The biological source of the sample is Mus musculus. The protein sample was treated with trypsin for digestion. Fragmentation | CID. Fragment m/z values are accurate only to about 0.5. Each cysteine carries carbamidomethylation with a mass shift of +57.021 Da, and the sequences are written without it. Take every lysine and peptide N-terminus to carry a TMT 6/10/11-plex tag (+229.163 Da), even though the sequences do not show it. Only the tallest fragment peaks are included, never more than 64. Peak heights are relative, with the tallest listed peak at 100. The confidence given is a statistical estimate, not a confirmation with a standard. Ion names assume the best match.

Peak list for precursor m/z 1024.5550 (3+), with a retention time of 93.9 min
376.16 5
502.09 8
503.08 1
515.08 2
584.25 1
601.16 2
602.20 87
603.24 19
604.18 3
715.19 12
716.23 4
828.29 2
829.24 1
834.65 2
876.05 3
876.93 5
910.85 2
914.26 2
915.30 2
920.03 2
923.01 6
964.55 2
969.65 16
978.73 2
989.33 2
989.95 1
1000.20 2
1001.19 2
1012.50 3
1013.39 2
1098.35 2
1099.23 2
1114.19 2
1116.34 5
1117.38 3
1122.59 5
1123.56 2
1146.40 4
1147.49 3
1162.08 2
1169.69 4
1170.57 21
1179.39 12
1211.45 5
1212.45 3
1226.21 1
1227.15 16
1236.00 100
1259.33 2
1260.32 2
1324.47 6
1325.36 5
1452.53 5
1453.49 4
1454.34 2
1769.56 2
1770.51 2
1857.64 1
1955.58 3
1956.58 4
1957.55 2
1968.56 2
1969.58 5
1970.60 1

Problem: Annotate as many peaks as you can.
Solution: 376.16 = y1 +K, 602.20 = y3 +PE, 715.19 = y4 +L, 828.29 = y5 +L, 915.30 = y6 +S, 515.08 = y7 2+ +N, 1116.34 = y8 +S, 502.09 = b3 +NSA, 1098.35 = b8, 1211.45 = b9 +L, 1324.47 = b10 +L, 1452.53 = b11 +Q, 1122.59 = b19 2+, 1179.39 = b20 2+ +L, 1236.00 = b21 2+ +L, 1012.50 = y7-NH3, 969.65 = b16-H2O 2+, 1170.57 = b20-NH3 2+ or b20-H2O 2+, 503.08 = b3 isotope, 603.24 = y3 isotope, 716.23 = y4 isotope, 829.24 = y5 isotope, 1117.38 = y8 isotope, 1212.45 = b9 isotope, 1325.36 = b10 isotope, 1453.49 = b11 isotope

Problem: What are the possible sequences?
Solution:
* NSAPEQELLLQDTTSVSNSLLPEK (99%)

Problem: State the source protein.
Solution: Glucose-fructose oxidoreductase domain-containing protein 1 (Gfod1, Q3UHD2), residues 270 to 293.